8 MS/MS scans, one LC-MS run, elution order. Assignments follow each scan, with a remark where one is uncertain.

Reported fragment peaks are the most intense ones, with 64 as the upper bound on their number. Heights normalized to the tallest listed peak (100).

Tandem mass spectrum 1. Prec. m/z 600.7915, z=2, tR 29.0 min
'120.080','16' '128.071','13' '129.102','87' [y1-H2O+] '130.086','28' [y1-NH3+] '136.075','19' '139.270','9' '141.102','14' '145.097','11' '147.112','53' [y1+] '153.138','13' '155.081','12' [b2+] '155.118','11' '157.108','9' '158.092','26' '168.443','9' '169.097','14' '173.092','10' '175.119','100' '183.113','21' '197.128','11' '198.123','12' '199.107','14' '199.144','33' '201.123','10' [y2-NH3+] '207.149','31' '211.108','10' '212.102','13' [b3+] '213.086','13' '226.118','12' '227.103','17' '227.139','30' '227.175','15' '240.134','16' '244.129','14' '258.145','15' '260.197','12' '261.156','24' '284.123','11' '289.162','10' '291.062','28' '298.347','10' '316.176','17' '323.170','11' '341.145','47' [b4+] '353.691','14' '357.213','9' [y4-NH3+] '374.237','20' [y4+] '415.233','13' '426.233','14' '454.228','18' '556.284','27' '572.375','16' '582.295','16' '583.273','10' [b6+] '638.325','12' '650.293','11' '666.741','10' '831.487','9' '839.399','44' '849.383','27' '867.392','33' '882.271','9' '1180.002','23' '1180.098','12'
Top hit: [+26.0157]-AGGEELDEGVAK - 0.90

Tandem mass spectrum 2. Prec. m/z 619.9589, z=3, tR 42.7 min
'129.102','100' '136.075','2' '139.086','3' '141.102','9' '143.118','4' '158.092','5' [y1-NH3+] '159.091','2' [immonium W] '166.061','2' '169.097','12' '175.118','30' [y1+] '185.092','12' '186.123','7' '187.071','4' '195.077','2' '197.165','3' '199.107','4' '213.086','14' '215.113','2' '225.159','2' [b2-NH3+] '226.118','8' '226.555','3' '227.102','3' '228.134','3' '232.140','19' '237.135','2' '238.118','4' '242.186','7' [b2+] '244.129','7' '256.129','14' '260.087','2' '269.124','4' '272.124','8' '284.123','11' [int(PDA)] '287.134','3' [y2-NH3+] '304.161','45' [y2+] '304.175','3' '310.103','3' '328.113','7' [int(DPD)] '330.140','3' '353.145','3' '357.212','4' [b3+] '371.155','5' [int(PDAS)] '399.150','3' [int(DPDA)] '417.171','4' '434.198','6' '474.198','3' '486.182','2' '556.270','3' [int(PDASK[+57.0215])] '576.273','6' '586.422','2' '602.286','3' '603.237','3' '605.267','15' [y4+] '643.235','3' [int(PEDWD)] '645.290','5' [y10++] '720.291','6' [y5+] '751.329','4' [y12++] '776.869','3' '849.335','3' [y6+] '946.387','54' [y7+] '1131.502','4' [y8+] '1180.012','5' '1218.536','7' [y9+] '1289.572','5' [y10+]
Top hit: IKDPDASK[+57.0215]PEDWDER - 0.90

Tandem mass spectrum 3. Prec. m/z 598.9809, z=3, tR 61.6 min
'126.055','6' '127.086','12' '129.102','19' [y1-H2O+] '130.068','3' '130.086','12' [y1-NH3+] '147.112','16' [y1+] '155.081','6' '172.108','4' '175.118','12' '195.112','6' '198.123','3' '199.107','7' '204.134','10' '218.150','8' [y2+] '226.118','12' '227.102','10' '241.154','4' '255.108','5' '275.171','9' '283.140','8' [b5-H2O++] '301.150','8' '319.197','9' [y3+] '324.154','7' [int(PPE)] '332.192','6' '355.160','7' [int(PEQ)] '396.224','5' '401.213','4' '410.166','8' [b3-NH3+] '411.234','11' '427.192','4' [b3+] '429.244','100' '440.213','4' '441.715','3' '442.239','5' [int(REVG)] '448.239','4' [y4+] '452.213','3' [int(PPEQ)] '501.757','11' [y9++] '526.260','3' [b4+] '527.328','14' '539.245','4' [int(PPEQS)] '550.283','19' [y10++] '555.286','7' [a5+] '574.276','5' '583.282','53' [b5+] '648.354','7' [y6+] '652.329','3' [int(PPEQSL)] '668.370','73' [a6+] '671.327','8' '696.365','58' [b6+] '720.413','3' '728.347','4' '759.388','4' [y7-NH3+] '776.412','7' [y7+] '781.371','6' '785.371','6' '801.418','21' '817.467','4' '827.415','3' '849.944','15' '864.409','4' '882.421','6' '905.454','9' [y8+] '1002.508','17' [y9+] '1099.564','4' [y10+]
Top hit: [+26.0157]-DREVGIPPEQSLETAK - 0.85

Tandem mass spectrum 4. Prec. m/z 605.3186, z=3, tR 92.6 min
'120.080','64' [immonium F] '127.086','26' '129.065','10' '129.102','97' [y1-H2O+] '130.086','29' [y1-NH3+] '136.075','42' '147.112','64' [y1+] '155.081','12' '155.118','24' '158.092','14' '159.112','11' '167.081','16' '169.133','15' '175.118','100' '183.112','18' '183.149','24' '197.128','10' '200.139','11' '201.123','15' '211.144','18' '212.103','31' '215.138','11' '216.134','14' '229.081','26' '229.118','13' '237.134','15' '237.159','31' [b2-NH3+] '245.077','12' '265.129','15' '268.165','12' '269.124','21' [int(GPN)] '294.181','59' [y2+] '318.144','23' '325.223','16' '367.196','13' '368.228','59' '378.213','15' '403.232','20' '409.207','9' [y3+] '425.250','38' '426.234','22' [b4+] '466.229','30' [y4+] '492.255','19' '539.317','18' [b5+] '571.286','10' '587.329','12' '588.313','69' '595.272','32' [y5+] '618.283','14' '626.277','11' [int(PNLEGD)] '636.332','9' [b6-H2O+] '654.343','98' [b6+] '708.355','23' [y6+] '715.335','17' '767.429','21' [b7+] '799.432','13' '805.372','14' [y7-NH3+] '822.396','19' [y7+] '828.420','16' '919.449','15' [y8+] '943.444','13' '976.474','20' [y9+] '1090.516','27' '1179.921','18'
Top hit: [+26.0157]-VKGDLDIAGPNLEGDFK - 0.90

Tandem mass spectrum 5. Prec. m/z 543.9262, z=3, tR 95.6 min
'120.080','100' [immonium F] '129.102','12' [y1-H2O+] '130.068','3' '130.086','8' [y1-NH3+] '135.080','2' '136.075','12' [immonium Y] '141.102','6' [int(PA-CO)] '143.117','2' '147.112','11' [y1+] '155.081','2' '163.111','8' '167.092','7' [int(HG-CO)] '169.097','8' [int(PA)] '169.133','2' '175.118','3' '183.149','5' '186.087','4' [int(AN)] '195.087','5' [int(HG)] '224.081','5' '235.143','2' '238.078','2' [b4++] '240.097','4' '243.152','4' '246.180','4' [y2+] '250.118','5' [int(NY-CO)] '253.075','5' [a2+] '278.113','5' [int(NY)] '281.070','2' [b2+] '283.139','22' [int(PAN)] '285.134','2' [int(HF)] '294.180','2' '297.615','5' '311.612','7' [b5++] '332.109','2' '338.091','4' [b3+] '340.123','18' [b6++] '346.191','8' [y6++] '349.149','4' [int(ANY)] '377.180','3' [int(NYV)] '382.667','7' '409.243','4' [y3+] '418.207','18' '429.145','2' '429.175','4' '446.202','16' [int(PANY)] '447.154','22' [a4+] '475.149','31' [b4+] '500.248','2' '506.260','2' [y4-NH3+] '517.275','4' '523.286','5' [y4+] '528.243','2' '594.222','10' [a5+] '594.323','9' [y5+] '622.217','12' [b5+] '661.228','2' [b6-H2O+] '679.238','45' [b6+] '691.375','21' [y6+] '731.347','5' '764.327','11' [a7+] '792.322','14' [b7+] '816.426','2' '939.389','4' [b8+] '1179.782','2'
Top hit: C[+39.9949]HGHFGLFPANYVK - 0.75

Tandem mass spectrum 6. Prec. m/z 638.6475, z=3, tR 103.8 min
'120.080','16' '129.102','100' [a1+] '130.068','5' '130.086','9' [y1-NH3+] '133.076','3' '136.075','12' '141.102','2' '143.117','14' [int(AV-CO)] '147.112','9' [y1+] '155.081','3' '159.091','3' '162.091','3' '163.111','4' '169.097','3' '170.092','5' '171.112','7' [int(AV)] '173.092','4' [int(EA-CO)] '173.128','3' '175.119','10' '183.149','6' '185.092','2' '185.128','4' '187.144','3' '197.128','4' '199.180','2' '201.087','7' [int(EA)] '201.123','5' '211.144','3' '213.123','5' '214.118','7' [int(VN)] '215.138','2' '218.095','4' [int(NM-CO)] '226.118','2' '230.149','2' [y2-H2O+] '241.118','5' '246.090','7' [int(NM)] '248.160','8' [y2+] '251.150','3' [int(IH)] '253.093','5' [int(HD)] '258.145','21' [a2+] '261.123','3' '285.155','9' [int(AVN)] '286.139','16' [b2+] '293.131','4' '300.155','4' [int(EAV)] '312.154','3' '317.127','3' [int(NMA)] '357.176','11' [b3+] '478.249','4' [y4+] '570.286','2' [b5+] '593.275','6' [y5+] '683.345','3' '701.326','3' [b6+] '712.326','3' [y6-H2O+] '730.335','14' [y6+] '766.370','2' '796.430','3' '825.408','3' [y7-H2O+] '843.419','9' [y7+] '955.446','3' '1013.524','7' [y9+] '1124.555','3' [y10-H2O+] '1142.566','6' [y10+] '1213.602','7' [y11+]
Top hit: [+57.0215]-VEAVNMAEGIIHDTETK - 0.70

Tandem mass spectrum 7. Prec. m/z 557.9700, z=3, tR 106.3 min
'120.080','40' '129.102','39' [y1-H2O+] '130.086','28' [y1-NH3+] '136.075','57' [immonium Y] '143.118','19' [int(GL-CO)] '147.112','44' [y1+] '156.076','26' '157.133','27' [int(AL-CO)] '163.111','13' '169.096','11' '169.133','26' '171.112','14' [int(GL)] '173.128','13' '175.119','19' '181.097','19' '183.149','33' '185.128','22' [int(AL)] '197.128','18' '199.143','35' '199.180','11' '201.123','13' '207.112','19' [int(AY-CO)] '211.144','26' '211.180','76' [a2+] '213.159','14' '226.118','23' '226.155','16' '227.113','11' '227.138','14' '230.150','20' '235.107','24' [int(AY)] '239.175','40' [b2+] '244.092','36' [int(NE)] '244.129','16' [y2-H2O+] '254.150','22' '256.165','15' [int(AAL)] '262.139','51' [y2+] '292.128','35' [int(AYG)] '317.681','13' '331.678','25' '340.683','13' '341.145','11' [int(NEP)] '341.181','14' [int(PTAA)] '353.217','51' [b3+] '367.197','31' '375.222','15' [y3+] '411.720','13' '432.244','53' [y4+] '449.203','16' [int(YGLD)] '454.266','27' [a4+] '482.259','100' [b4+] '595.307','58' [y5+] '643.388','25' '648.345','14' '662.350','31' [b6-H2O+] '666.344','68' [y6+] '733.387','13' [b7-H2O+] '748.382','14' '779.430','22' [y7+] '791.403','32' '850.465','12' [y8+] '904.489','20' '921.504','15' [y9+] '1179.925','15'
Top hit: [+26.0157]-VINEPTAAALAYGLDK - 0.90

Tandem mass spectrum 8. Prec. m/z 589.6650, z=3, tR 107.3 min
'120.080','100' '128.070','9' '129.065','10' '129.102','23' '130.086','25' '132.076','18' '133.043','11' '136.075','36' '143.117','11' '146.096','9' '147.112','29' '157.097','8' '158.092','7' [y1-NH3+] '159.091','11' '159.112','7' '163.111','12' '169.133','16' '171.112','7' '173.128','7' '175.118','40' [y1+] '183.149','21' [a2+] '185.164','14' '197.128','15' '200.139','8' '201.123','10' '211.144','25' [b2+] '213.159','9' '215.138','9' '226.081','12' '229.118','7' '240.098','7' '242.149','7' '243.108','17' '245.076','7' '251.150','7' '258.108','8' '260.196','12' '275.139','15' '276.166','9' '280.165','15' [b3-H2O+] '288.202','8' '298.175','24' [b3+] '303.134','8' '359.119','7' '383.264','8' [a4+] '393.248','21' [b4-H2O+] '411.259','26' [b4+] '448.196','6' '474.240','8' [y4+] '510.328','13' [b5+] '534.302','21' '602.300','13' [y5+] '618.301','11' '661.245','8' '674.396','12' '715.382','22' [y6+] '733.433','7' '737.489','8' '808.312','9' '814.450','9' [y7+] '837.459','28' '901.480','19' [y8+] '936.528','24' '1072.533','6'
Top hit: [+26.0157]-LASIVEQVSVLQNQGR - 0.90

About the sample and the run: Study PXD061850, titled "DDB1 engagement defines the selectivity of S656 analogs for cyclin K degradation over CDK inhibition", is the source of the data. This one is from Homo sapiens. Conditions of this sample: strain: OCI-AML5; material: cells. Protease: trypsin. Measured on Q Exactive HF (HCD).